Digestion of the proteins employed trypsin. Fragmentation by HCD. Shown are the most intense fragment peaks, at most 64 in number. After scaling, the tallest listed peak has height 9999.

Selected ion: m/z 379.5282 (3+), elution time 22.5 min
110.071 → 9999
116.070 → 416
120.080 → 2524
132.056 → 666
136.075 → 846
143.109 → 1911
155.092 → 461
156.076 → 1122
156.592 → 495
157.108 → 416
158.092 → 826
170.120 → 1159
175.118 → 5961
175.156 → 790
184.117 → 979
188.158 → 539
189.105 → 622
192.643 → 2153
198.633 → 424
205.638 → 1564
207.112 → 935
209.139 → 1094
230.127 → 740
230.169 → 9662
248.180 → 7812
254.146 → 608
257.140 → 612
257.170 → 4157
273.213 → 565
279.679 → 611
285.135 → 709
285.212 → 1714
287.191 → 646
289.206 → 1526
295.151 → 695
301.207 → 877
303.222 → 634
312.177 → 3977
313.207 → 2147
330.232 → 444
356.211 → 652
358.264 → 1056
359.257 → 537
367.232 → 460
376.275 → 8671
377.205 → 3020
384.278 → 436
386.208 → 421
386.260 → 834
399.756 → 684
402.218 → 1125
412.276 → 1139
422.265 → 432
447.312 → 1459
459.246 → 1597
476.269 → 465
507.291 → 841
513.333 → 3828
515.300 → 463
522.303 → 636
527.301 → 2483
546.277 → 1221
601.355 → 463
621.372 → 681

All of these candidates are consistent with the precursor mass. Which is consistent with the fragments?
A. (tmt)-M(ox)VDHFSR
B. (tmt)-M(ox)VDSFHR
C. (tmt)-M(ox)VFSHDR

B, sequence (tmt)-M(ox)VDSFHR. b and y ions matched in the spectrum: 4 for A, 8 for B and 3 for C.

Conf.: 99%
Assigned peaks:
m/z 175.118: y1
m/z 312.177: y2
m/z 156.592: y2++
m/z 459.246: y3
m/z 230.127: y3++
m/z 546.277: y4
m/z 377.205: b1
m/z 476.269: b2
m/z 157.108: y1-H2O
m/z 158.092: y1-NH3
m/z 295.151: y2-NH3
m/z 412.276: b2-CH4SO
m/z 527.301: b3-CH4SO
m/z 110.071: imm H
m/z 120.080: imm F
m/z 230.169: tag ion